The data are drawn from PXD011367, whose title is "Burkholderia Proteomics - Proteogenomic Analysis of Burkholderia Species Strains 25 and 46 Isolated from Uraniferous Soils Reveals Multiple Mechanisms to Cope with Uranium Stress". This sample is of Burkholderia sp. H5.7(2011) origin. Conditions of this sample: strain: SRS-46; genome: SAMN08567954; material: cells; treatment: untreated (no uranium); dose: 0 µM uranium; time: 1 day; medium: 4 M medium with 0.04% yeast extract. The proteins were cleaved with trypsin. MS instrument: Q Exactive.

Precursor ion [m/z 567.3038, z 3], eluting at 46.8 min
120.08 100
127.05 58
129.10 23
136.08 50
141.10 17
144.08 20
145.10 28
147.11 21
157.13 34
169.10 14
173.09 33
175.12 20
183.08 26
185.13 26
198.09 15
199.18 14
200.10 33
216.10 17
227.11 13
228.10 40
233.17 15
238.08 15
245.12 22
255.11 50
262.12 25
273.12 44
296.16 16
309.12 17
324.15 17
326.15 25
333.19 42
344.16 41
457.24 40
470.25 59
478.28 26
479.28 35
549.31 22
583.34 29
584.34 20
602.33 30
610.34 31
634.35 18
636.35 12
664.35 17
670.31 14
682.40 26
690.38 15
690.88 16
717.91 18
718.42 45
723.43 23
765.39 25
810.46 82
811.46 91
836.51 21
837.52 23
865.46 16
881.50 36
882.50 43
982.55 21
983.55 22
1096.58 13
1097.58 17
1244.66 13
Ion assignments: 120.08 immonium F, 129.10 y1-H2O, 144.08 a1, 147.11 y1, 200.10 AGA internal, 227.11 y3-NH3^2, 245.12 a2, 255.11 b2-H2O, 273.12 b2, 326.15 b3-H2O, 333.19 y2, 344.16 b3, 457.24 b4, 470.25 y3, 583.34 y4, 682.40 y5, 810.46 y7, 881.50 y8, 982.55 y9, 983.55 y9+i, 1096.58 y10
ID: [Carbamidomethyl]-NTAIFNTAGAVLHWK
Reliability: likely, 75%